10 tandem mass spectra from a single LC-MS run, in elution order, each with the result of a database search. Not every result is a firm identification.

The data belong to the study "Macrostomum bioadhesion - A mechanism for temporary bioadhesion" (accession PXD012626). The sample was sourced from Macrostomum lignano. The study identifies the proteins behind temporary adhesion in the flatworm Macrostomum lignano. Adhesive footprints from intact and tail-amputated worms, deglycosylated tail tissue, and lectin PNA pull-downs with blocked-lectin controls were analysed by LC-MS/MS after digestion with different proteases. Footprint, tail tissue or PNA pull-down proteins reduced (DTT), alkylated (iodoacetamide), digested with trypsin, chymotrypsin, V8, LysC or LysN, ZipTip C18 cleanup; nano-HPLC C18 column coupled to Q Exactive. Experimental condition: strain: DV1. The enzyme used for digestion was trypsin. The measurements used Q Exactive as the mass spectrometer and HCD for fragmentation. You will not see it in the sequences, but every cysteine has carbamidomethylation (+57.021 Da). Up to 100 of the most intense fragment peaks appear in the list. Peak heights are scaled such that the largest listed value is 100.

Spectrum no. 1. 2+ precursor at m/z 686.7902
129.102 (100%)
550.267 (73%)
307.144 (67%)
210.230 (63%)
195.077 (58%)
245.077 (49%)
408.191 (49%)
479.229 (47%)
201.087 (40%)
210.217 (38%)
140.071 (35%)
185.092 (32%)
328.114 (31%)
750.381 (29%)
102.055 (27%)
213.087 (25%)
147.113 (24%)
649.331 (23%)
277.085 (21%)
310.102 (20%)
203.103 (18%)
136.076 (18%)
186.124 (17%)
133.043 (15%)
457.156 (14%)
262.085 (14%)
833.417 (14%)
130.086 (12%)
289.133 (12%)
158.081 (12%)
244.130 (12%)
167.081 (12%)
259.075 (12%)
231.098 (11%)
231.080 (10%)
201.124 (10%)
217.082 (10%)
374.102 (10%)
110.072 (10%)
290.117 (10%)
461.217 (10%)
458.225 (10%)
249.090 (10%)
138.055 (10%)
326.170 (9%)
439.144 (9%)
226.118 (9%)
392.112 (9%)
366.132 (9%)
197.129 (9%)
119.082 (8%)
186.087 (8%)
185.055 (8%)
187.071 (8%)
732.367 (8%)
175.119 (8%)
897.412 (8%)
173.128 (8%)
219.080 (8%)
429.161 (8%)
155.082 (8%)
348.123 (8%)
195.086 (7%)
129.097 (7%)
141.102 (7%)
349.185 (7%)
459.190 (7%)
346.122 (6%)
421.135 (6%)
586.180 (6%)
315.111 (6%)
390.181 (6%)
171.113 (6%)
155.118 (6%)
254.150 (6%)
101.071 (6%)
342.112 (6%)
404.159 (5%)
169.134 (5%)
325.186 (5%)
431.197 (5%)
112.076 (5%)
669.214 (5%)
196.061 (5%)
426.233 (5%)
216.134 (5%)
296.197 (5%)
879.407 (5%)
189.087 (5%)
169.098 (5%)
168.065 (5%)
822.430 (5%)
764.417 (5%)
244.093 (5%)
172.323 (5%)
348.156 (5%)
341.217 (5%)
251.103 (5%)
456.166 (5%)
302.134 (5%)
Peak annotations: 147.11 = y1 +K, 307.14 = y2 +C, 408.19 = y3 +T, 479.23 = y4 +A, 550.27 = y5 +A, 649.33 = y6 +V, 750.38 = y7 +T, 897.41 = y8 +M(+15.99), 231.10 = b2 +ET, 346.12 = b3 +D, 129.10 = y1-H2O, 130.09 = y1-NH3, 289.13 = y2-H2O, 290.12 = y2-NH3, 390.18 = y3-H2O, 461.22 = y4-H2O, 732.37 = y7-H2O, 833.42 = y8-CH4SO, 879.41 = y8-H2O, 213.09 = b2-H2O, 328.11 = b3-H2O, 457.16 = b4-H2O, 102.06 = a1, 203.10 = a2, 226.12 = internal AAT-H2O, 244.13 = internal AAT, 348.16 = internal M(+15.99)TV, 374.10 = internal DEM(+15.99)-H2O, 392.11 = internal DEM(+15.99), 404.16 = internal AATC, 133.04 = Imm-C(cam)
Rank 1: ETDEM(+15.99)TVAATCK selected as M+1
Chance of being right: 99%
Cleavages seen: 10 of 11

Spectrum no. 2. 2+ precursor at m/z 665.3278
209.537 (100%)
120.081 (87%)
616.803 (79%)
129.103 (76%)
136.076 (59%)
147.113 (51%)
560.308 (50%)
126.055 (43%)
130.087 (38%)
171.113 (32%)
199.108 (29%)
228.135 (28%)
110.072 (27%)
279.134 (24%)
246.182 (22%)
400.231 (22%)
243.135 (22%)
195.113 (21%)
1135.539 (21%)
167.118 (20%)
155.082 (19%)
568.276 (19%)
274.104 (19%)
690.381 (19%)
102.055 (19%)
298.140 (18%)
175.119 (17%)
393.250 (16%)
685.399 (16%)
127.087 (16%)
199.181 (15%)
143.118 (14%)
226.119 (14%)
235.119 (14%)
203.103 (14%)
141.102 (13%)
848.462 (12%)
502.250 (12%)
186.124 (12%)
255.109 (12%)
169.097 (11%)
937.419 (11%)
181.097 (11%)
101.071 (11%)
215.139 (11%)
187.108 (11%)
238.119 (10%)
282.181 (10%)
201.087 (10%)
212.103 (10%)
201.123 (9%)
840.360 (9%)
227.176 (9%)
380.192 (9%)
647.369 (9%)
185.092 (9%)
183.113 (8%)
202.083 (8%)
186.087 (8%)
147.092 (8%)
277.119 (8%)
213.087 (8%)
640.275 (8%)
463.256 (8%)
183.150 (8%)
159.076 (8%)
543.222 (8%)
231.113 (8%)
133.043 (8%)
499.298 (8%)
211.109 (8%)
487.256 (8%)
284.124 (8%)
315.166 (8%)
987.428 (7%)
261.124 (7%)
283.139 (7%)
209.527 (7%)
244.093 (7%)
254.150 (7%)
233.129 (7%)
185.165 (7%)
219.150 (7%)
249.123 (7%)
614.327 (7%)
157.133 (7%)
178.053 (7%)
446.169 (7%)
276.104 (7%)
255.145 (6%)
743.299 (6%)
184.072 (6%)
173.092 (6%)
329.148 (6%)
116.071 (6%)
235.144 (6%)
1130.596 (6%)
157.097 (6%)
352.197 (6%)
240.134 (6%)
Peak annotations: 147.11 = y1 +K, 246.18 = y2 +V, 393.25 = y3 +F, 690.38 = y6 +PAE, 1135.54 = y10, 568.28 = y10++, 616.80 = y11++ +P, 195.11 = b2 +PP, 640.28 = b6, 129.10 = y1-H2O, 130.09 = y1-NH3, 167.12 = a2, 298.14 = internal PAE, 446.17 = internal PTSC, 543.22 = internal PPTSC, 102.06 = Imm-E, 120.08 = Imm-F, 133.04 = Imm-C(cam)
Rank 1: PPPTSCPAEFVK
Chance of being right: 99%
Error: -1.8 ppm | Cleavages seen: 6 of 11

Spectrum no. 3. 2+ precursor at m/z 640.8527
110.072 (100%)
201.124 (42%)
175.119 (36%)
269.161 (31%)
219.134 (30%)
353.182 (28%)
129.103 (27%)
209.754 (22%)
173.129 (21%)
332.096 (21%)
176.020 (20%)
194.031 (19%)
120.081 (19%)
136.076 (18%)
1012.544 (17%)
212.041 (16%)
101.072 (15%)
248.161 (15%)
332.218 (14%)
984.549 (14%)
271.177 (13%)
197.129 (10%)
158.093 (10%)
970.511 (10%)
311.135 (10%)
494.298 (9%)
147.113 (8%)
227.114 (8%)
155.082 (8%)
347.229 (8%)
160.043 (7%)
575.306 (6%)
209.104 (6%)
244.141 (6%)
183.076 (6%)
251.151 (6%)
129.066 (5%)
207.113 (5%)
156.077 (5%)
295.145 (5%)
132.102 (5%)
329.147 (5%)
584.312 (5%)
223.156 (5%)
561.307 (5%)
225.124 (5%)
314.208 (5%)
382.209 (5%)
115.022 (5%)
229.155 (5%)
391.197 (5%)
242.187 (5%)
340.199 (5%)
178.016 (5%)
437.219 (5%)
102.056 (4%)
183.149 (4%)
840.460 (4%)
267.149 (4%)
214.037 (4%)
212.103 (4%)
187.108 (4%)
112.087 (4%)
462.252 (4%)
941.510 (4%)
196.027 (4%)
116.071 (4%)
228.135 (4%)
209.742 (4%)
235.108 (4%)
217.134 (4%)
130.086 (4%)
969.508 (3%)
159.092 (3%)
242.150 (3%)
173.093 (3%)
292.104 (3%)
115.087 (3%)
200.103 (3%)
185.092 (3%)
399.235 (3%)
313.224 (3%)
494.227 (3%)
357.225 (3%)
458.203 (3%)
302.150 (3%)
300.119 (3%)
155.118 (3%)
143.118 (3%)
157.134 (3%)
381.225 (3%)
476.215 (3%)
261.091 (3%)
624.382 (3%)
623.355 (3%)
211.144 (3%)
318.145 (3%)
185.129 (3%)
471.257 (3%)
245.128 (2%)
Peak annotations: 132.10 = y1 +I, 269.16 = y2 +H, 340.20 = y3 +A, 244.14 = b2 +SR, 357.23 = b3 +L, 624.38 = b6 +PGI, 840.46 = b8 +SE, 941.51 = b9 +T, 471.26 = b9++, 1012.54 = b10 +A, 575.31 = b11++ +H, 251.15 = y2-H2O, 227.11 = b2-NH3, 462.25 = b9-H2O++, 984.55 = a10, 102.06 = Imm-E, 110.07 = Imm-H, 112.09 = Imm-R-NH3
Rank 1: SRLPGISETAHI
Chance of being right: 80%
Runners-up: other (confidence 20%)

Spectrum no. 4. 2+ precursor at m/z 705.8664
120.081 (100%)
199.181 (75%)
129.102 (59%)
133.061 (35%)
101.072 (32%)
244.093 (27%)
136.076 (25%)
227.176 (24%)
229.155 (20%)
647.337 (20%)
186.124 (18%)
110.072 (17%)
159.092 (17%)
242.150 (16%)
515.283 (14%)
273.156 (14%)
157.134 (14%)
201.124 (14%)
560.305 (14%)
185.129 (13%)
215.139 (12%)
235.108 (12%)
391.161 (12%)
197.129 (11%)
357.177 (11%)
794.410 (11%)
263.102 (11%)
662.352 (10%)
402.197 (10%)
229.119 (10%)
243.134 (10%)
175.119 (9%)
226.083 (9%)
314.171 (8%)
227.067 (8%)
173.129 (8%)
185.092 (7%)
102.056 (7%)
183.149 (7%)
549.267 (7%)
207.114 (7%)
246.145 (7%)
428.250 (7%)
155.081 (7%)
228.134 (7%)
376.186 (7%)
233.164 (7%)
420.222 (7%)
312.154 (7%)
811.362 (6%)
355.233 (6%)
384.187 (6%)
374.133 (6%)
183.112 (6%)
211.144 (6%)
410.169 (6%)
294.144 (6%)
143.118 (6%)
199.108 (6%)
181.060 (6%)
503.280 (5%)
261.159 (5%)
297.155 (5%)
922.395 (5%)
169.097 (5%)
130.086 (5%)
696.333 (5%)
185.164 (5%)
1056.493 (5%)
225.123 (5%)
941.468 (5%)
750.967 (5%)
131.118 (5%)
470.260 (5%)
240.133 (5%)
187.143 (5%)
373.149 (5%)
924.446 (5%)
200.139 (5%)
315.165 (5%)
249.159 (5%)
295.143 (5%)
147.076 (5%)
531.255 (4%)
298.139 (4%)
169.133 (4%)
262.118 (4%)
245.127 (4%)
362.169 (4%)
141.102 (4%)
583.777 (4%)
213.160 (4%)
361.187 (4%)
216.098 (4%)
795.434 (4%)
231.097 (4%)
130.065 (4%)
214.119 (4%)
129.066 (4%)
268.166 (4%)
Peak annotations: 133.06 = y1 +N, 246.15 = y2 +L, 503.28 = y4 +KE, 560.31 = y5 +G, 647.34 = y6 +S, 794.41 = y7 +F, 941.47 = y8 +F, 1056.49 = y9 +D, 227.18 = b2 +LL, 355.23 = b3 +Q, 470.26 = b4 +D, 228.13 = y2-H2O, 229.12 = y2-NH3, 357.18 = y3-H2O, 315.17 = y6-H2O++, 924.45 = y8-NH3, 583.78 = y10-H2O++, 199.18 = a2, 273.16 = internal SGK, 391.16 = internal QDF, 402.20 = internal SGKE, 410.17 = internal DFF, 420.22 = internal FSGK, 428.25 = internal GKEL, 101.07 = Imm-Q, 102.06 = Imm-E, 120.08 = Imm-F
Rank 1: LLQDFFSGKELN
Chance of being right: 99%
Error: -0.6 ppm | Cleavages seen: 9 of 11 | Peptide ends: one end was not made by the enzyme

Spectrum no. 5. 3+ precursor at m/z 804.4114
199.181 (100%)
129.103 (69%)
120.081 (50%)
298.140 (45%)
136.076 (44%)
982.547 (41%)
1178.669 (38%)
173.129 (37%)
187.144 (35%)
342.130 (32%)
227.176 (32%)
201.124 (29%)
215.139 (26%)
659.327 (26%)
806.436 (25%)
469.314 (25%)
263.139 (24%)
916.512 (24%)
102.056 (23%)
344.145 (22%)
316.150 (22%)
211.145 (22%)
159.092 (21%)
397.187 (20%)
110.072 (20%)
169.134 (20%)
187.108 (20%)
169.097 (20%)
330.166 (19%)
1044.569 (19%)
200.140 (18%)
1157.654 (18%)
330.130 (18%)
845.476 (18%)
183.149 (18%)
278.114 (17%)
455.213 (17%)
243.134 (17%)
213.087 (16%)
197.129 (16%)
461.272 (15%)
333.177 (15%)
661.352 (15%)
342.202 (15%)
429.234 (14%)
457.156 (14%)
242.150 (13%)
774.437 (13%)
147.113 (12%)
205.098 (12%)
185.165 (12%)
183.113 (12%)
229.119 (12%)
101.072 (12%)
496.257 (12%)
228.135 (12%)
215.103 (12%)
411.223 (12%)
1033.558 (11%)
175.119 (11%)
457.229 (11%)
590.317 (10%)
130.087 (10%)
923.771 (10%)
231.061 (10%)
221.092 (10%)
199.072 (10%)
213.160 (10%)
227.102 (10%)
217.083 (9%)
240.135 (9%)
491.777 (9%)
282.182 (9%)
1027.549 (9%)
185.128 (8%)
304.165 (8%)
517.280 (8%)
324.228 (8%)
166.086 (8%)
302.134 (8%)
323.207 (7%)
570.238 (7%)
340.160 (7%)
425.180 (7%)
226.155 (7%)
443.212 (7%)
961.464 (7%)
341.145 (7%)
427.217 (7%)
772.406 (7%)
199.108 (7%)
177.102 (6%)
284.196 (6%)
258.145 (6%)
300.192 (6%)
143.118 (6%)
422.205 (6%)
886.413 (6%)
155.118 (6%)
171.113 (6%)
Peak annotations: 147.11 = y1 +K, 333.18 = y3 +GE, 461.27 = y4 +K, 590.32 = y5 +E, 661.35 = y6 +A, 774.44 = y7 +L, 845.48 = y8 +A, 916.51 = y9 +A, 1044.57 = y10 +Q, 1157.65 = y11 +L, 806.44 = y15++, 227.18 = b2 +LL, 342.20 = b3 +D, 457.23 = b4 +D, 129.10 = y1-H2O, 130.09 = y1-NH3, 258.15 = y2-H2O, 316.15 = y3-NH3, 1027.55 = y10-NH3, 199.18 = a2, 429.23 = a4, 330.13 = internal DDV, 342.13 = internal EDP, 344.15 = internal LDD, 443.21 = internal LDDV, 455.21 = internal PDEI, 457.16 = internal EDPD, 101.07 = Imm-Q, 102.06 = Imm-E
Rank 1: LLDDVEDPDEILQAALAEKGEK
Chance of being right: 99%
Error: +0.4 ppm | Cleavages seen: 14 of 21 | Peptide ends: one end was not made by the enzyme

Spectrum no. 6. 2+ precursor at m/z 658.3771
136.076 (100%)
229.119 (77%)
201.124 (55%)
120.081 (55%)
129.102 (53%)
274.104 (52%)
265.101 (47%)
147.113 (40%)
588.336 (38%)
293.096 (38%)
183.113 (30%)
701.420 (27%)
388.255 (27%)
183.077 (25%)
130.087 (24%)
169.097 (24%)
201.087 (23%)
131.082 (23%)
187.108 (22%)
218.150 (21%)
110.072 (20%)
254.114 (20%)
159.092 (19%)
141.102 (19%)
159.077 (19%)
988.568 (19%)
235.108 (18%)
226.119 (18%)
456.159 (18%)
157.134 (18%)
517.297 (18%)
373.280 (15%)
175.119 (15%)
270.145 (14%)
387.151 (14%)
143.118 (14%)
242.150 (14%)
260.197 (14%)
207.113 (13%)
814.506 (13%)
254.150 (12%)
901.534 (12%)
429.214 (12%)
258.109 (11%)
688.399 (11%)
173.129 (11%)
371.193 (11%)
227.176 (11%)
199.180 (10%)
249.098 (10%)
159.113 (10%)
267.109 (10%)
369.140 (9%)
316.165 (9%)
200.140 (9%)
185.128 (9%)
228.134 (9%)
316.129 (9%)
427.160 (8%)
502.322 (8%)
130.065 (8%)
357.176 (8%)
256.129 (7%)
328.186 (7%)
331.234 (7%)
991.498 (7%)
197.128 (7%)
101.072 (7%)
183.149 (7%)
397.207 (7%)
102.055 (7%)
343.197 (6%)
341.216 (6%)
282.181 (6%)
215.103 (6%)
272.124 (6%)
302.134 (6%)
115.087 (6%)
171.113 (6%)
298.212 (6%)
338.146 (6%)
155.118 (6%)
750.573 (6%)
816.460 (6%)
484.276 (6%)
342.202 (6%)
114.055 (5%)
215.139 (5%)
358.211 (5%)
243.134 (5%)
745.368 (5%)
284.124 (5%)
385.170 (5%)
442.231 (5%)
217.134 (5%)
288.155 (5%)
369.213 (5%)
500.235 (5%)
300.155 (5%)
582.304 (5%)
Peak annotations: 147.11 = y1 +K, 218.15 = y2 +A, 331.23 = y3 +L, 388.26 = y4 +G, 517.30 = y5 +E, 588.34 = y6 +A, 701.42 = y7 +I, 814.51 = y8 +L, 901.53 = y9 +S, 988.57 = y10 +S, 229.12 = b2 +LD, 328.19 = b3 +V, 129.10 = y1-H2O, 130.09 = y1-NH3, 200.14 = y2-H2O, 397.21 = b4-H2O, 201.12 = a2, 242.15 = internal GLA, 258.11 = internal AEG, 270.15 = internal SSL-H2O, 284.12 = internal DVS-H2O, 288.16 = internal SSL, 298.21 = internal LIA, 300.16 = internal EGL, 302.13 = internal DVS, 371.19 = internal IAEG, 102.06 = Imm-E
Rank 1: LDVSSLIAEGLAK
Chance of being right: 99%
Error: +0.1 ppm | Cleavages seen: 11 of 12 | Protein's organism: Macrostomum lignano | Peptide ends: one end was not made by the enzyme

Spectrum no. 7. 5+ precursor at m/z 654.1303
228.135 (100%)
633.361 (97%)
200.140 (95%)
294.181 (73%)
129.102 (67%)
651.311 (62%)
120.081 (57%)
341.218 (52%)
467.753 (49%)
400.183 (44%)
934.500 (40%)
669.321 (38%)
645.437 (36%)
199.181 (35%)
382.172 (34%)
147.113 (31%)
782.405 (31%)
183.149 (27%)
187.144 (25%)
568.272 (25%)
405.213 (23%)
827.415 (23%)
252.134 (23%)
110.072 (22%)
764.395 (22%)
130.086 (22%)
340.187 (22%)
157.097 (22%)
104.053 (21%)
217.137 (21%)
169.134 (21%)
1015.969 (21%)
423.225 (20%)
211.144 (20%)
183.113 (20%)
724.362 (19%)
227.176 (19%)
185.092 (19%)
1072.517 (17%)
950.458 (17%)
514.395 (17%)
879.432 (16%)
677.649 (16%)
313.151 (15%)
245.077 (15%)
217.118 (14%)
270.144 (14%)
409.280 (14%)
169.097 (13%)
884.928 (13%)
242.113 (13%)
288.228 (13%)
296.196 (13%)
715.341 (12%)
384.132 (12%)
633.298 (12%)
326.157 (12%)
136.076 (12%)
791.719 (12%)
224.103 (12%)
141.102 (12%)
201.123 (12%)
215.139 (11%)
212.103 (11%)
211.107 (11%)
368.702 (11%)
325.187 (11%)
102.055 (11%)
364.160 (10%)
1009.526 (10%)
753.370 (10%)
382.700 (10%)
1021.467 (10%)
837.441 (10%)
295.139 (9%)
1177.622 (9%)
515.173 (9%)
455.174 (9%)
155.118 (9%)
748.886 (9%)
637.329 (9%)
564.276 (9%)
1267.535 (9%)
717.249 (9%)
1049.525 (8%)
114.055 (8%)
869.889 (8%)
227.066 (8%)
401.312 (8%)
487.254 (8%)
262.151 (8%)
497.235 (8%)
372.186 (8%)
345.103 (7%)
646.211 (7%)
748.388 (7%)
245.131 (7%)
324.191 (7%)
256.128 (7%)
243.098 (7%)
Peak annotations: 147.11 = y1 +K, 294.18 = y2 +F, 423.23 = y3 +E, 633.36 = y5 +PI, 748.39 = y6 +D, 879.43 = y7 +M, 1177.62 = y10 +GLK, 827.42 = y14++, 884.93 = y15++ +D, 950.46 = y16++ +M, 1015.97 = y17++ +M, 677.65 = y17+++, 1072.52 = y18++ +L, 715.34 = y18+++, 185.09 = b2 +SP, 242.11 = b3 +G, 400.18 = b5 +SA, 497.24 = b6 +P, 568.27 = b7 +A, 669.32 = b8 +T, 782.41 = b9 +I, 1009.53 = b11 +IN, 129.10 = y1-H2O, 130.09 = y1-NH3, 405.21 = y3-H2O, 224.10 = b3-H2O, 382.17 = b5-H2O, 651.31 = b8-H2O, 764.40 = b9-H2O, 157.10 = a2, 372.19 = a5, 141.10 = internal AP-CO, 169.10 = internal AP, 183.15 = internal PI-CO, 187.14 = internal TI-CO, 199.18 = internal II-CO, 200.14 = internal IN-CO, 211.14 = internal PI, 215.14 = internal TI, 217.14 = internal LM-CO, 227.18 = internal II, 228.14 = internal IN, 245.13 = internal LM, 252.13 = internal PAT-H2O, 256.13 = internal SAP, 270.14 = internal PAT, 313.15 = internal PGSA, 340.19 = internal PIE, 341.22 = internal IIN, 384.13 = internal MDH, 487.25 = internal PIEF, 515.17 = internal MMDH, 102.06 = Imm-E, 104.05 = Imm-M, 110.07 = Imm-H, 120.08 = Imm-F
Rank 1: SPGSAPATIINLLMMDHMAHGLKMDPIEFK selected as M+1
Chance of being right: 95%
Cleavages seen: 20 of 29

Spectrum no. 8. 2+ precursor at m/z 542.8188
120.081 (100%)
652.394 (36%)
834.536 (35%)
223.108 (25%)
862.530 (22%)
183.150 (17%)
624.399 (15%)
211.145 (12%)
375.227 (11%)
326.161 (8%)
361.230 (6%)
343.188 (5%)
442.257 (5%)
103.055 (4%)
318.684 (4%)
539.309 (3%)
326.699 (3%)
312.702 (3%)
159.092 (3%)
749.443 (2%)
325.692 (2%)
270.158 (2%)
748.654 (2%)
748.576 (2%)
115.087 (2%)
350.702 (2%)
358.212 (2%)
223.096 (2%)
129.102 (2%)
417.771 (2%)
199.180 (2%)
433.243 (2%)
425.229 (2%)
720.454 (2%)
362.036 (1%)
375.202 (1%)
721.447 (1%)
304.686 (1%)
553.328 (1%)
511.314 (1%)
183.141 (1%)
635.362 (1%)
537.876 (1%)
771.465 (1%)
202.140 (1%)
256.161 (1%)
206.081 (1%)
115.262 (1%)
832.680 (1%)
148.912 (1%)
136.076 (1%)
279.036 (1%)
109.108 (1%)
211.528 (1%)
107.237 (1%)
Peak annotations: 223.11 = y2 +FG, 433.24 = y4 +PL, 343.19 = b2 +WR, 442.26 = b3 +V, 539.31 = b4 +P, 270.16 = b4++, 652.39 = b5 +L, 326.70 = b5++, 749.44 = b6 +P, 375.23 = b6++, 862.53 = b7 +L, 326.16 = b2-NH3, 425.23 = b3-NH3, 635.36 = b5-NH3, 511.31 = a4, 624.40 = a5, 721.45 = a6, 834.54 = a7, 183.15 = internal PL-CO, 211.15 = internal PL, 358.21 = internal PLF, 120.08 = Imm-F, 159.09 = Imm-W
Rank 1: WRVPLPLFG
Chance of being right: 98%
Error: +0.1 ppm | Cleavages seen: 6 of 8 | Peptide ends: one end was not made by the enzyme

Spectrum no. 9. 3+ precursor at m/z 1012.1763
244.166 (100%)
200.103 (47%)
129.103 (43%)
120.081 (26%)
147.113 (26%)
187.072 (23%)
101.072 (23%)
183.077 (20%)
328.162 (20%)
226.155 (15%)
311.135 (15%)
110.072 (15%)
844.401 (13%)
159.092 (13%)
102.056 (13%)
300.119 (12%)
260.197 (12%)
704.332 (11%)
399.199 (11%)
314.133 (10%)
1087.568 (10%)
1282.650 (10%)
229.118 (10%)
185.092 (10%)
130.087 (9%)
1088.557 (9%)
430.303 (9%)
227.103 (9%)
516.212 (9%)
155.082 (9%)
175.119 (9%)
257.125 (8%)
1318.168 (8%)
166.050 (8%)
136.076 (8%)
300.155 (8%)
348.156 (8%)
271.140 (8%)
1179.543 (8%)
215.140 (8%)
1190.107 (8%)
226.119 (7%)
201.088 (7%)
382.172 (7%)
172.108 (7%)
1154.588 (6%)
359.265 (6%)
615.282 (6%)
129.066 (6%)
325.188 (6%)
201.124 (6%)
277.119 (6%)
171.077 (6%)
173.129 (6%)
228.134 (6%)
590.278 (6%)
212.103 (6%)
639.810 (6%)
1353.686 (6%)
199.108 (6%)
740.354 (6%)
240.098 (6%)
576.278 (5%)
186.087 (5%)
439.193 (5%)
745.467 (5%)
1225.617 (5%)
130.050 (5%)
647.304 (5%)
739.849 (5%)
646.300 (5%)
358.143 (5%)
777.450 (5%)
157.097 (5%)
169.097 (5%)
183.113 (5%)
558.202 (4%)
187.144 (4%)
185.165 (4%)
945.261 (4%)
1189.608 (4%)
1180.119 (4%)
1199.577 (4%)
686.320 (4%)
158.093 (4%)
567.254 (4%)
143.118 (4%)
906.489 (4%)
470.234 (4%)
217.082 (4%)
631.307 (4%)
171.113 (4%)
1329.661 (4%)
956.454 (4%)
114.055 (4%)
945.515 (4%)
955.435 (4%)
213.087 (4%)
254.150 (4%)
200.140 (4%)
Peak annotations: 147.11 = y1 +K, 244.17 = y2 +P, 1087.57 = y9, 1329.66 = y11 +NQ, 185.09 = b2 +SP, 314.13 = b3 +E, 516.21 = b5 +MA, 615.28 = b6 +V, 686.32 = b7 +A, 1179.54 = b12, 590.28 = b12++, 639.81 = b13++ +V, 704.33 = b14++ +E, 739.85 = b15++ +A, 129.10 = y1-H2O, 130.09 = y1-NH3, 226.16 = y2-H2O, 157.10 = a2, 300.16 = internal EGL, 358.14 = internal PEM, 101.07 = Imm-Q, 102.06 = Imm-E, 110.07 = Imm-H, 120.08 = Imm-F, 740.35 = b15++ isotope
Rank 1: SPEMAVAHGEGLVEALLNQPTHFFVDPK selected as M+1
Chance of being right: 90%
Cleavages seen: 13 of 27

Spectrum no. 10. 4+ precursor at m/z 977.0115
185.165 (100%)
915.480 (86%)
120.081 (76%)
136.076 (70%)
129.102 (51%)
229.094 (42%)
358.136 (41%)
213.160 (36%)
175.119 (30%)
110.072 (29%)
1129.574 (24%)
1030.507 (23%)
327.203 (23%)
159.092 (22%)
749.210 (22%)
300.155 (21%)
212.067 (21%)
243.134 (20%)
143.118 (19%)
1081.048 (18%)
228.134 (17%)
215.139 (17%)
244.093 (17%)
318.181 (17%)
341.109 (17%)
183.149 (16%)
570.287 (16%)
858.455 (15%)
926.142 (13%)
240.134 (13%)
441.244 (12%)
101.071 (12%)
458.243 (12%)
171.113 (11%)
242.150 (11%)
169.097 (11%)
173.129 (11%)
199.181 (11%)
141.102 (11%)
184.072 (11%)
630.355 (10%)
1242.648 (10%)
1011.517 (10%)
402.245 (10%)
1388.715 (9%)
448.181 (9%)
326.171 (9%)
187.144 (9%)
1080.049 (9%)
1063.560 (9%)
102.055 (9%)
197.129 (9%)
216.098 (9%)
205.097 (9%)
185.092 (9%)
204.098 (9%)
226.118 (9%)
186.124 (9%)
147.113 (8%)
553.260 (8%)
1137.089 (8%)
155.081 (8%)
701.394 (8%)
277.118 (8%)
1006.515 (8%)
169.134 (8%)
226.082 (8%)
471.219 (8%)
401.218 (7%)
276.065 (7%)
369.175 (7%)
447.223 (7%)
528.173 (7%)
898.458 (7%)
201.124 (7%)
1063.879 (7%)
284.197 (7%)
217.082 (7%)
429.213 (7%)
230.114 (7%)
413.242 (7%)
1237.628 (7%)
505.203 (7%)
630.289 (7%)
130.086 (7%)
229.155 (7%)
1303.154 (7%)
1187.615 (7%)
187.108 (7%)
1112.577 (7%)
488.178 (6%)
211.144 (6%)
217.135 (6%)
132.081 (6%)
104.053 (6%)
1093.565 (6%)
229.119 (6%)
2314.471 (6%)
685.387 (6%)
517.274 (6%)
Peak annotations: 175.12 = y1 +R, 858.46 = y7, 915.48 = y8 +G, 458.24 = y8++, 1030.51 = y9 +D, 1242.65 = y11 +IV, 1011.52 = y18++, 1080.05 = y19++ +H, 1237.63 = y22++ +TTI, 1303.15 = y23++ +M, 1006.52 = y27+++, 213.16 = b2 +VI, 327.20 = b3 +N, 441.24 = b4 +N, 570.29 = b5 +E, 1129.57 = b10, 898.46 = y8-NH3, 553.26 = b5-NH3, 1112.58 = b10-NH3, 185.17 = a2, 143.12 = internal GI-CO, 155.08 = internal GP, 171.11 = internal GI, 185.09 = internal PS, 186.12 = internal GK, 187.14 = internal TI-CO, 197.13 = internal TI-H2O, 205.10 = internal FG, 215.14 = internal TI, 216.10 = internal NE-CO, 226.08 = internal NE-H2O, 228.13 = internal IN, 229.09 = internal NN, 230.11 = internal TQ, 243.13 = internal LE, 244.09 = internal NE, 277.12 = internal EF, 284.20 = internal GIL, 300.16 = internal LEG, 318.18 = internal FGI, 358.14 = internal NNE, 369.18 = internal VDGP, 447.22 = internal EFGI, 448.18 = internal NEFG, 471.22 = internal INNE, 505.20 = internal NNEF, 101.07 = Imm-Q, 102.06 = Imm-E, 104.05 = Imm-M, 110.07 = Imm-H, 120.08 = Imm-F, 136.08 = Imm-Y, 159.09 = Imm-W
Rank 1: VINNEFGILEGLMTTIHSYTATQKIVDGPSGKQWR selected as M+1
Chance of being right: 90%
Cleavages seen: 15 of 34